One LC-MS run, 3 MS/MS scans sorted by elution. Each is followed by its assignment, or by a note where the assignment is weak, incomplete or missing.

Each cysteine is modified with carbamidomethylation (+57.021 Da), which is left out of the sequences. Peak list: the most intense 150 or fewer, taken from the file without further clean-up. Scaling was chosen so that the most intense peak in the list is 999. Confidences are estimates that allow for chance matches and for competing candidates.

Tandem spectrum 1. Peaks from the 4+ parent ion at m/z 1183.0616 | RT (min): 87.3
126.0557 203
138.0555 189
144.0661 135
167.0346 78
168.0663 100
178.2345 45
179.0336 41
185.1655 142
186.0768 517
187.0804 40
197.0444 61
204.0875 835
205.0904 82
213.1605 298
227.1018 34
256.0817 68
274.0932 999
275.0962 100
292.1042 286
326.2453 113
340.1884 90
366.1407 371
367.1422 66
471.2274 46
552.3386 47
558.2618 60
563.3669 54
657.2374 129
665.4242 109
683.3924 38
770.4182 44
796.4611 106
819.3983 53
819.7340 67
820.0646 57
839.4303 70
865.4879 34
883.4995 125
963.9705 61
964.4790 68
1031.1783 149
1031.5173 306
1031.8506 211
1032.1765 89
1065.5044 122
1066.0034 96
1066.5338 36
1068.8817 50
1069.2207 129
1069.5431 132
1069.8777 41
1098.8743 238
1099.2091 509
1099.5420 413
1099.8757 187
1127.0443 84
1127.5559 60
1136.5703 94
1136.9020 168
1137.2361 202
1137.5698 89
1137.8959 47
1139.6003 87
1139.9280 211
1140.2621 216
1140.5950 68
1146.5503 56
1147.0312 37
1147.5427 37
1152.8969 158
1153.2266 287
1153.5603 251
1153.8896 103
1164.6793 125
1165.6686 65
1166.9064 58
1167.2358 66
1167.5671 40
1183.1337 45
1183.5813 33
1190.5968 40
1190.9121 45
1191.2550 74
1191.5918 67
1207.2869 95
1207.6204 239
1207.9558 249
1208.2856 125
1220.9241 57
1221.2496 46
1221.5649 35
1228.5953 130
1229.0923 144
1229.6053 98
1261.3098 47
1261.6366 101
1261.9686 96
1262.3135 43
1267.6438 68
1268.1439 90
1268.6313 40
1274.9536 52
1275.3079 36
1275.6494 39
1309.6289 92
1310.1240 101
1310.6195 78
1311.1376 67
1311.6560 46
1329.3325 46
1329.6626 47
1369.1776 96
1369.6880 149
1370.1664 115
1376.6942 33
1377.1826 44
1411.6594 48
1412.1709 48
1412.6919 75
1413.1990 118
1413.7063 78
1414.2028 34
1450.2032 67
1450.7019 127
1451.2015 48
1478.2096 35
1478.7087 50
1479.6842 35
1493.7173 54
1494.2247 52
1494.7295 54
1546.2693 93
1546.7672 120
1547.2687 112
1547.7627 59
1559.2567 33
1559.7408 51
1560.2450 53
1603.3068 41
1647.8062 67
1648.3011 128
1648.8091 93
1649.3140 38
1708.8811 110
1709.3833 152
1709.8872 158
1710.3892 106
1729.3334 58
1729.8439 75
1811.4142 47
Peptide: unassigned
Observed mass: 4728.217 Da

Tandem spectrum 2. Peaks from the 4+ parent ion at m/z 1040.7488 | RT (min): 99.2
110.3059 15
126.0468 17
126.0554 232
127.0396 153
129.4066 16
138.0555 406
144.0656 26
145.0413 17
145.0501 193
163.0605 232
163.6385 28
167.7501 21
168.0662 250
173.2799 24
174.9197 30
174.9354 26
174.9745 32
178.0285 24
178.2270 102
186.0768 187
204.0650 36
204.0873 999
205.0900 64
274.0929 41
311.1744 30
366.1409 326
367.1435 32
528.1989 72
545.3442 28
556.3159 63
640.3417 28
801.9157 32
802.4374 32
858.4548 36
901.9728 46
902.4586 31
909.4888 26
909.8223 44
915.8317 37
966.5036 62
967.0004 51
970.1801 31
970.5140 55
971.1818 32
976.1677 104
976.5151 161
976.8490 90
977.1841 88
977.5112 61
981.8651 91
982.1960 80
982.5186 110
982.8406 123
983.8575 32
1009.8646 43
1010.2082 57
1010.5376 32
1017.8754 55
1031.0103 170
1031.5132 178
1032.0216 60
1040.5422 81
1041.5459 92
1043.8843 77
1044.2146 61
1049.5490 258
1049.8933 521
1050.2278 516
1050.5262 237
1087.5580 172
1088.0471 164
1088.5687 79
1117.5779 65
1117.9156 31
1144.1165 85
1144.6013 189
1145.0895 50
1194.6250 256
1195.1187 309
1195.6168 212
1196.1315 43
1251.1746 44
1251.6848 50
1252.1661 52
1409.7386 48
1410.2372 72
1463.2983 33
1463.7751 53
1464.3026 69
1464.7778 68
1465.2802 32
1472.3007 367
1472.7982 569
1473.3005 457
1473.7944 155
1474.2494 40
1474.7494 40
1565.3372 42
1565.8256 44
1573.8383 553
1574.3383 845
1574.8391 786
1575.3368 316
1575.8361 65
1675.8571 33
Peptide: VTQN[Glycan:HexNAc2Hex5]LTLIEESLTSEFIHDIDRELK 90%
Bond coverage: 10 of 24; Protein: Pigment epithelium-derived factor (SERPINF1, Q95121); Protein's organism: Bos taurus; Observed mass: 4158.966 Da
Identified fragments:
y4 545.3442
y13²⁺ 801.9157
y14²⁺ +L 858.4548
y15²⁺ +S 901.9728
y16²⁺ +E 966.5036
y17²⁺ +E 1031.0103
y18²⁺ +I 1087.5580
y19²⁺ +L 1144.1165
y20²⁺ +T 1194.6250
y21²⁺ +L 1251.1746
b5 556.3159
b3-H2O 311.1744
b6-NH3 640.3417
HexNAc fragment oxonium 138.0555
HexNAc fragment oxonium 144.0656
HexNAc-2H2O oxonium 168.0662
HexNAc-H2O oxonium 186.0768
HexNAc oxonium 204.0873
HexHexNAc oxonium 366.1409
Hex2HexNAc oxonium 528.1989
Y0³⁺ 981.8651
Y1³⁺ 1049.5490
Y1²⁺ 1573.8383
HexNAc oxonium M+1 205.0900
HexHexNAc oxonium M+1 367.1435
y16²⁺ M+1 967.0004
Y0³⁺ M+1 982.1960
y17²⁺ M+1 1031.5132
y17²⁺ M+2 1032.0216
y20²⁺ M+1 1195.1187
y20²⁺ M+2 1195.6168
y21²⁺ M+1 1251.6848
Y1²⁺ M+1 1574.3383
Y1²⁺ M+2 1574.8391
Y1²⁺ M+3 1575.3368

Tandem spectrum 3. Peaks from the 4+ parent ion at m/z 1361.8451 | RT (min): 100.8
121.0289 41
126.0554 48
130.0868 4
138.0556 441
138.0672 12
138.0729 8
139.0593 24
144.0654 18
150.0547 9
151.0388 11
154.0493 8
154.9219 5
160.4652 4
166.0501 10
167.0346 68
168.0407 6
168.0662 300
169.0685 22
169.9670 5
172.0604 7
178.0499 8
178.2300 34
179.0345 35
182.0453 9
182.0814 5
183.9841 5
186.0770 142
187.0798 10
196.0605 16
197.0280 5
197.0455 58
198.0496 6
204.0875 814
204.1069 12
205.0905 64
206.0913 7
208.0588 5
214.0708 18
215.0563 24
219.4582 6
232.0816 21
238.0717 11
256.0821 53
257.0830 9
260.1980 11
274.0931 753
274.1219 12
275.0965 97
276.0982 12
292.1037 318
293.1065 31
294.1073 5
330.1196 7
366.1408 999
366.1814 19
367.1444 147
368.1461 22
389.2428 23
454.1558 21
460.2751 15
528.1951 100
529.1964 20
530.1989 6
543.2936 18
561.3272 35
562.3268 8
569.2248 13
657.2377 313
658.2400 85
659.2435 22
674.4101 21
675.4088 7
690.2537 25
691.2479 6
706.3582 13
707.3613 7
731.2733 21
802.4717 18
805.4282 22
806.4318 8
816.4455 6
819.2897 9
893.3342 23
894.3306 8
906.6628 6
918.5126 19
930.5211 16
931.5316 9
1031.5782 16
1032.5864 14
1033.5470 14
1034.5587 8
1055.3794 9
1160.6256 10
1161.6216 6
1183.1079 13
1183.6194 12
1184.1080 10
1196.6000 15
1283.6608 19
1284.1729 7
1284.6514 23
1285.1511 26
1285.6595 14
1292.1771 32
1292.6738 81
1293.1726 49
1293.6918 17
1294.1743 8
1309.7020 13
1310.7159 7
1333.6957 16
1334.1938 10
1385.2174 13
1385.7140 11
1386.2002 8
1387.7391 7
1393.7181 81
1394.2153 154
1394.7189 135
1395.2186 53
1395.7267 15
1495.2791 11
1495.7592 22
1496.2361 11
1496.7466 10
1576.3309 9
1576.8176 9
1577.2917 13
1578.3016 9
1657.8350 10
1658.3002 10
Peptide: FAPNIYVLDYLN[Glycan:HexNAc5Hex6NeuAc3]ETQQLTAELK 90%
Bond coverage: 17 of 21; Protein: Alpha-2-macroglobulin (A2M, Q7SIH1); Protein's organism: Bos taurus; Observed mass: 5443.351 Da
Identified fragments:
y2 +LK 260.1980
y3 +E 389.2428
y4 +A 460.2751
y5 +T 561.3272
y6 +L 674.4101
y7 +Q 802.4717
y8 +Q 930.5211
y9 +T 1031.5782
y10 +E 1160.6256
y20²⁺ 1183.1079
b5 543.2936
b6 +Y 706.3582
b7 +V 805.4282
b8 +L 918.5126
b9 +D 1033.5470
b10 +Y 1196.6000
b11 +L 1309.7020
b11-NH3 1292.6738
HexNAc fragment oxonium 138.0556
HexNAc fragment oxonium 144.0654
HexNAc-2H2O oxonium 168.0662
HexNAc-H2O oxonium 186.0770
HexNAc oxonium 204.0875
NeuAc-H2O oxonium 274.0931
NeuAc oxonium 292.1037
HexHexNAc oxonium 366.1408
Hex2HexNAc oxonium 528.1951
HexHexNAcNeuAc oxonium 657.2377
Y0²⁺ 1292.1771
Y1²⁺ 1393.7181
Y2²⁺ 1495.2791
HexNAc fragment oxonium M+1 139.0593
HexNAc-2H2O oxonium M+1 169.0685
HexNAc-H2O oxonium M+1 187.0798
HexNAc oxonium M+1 205.0905
HexNAc oxonium M+2 206.0913
NeuAc-H2O oxonium M+1 275.0965
NeuAc-H2O oxonium M+2 276.0982
NeuAc oxonium M+1 293.1065
NeuAc oxonium M+2 294.1073
HexHexNAc oxonium M+1 367.1444
HexHexNAc oxonium M+2 368.1461
Hex2HexNAc oxonium M+1 529.1964
Hex2HexNAc oxonium M+2 530.1989
y5 M+1 562.3268
HexHexNAcNeuAc oxonium M+1 658.2400
HexHexNAcNeuAc oxonium M+2 659.2435
y6 M+1 675.4088
b6 M+1 707.3613
b7 M+1 806.4318
y8 M+1 931.5316
y9 M+1 1032.5864
b9 M+1 1034.5587
y10 M+1 1161.6216
y20²⁺ M+1 1183.6194
b11 M+1 1310.7159
Y1²⁺ M+1 1394.2153
Y1²⁺ M+2 1394.7189
Y1²⁺ M+3 1395.2186

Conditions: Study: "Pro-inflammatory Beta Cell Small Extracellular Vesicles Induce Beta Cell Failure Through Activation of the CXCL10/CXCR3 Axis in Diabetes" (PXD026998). Biological source: Mus musculus. The sample was digested using trypsin. How were the spectra acquired? On Orbitrap Fusion Lumos, using HCD.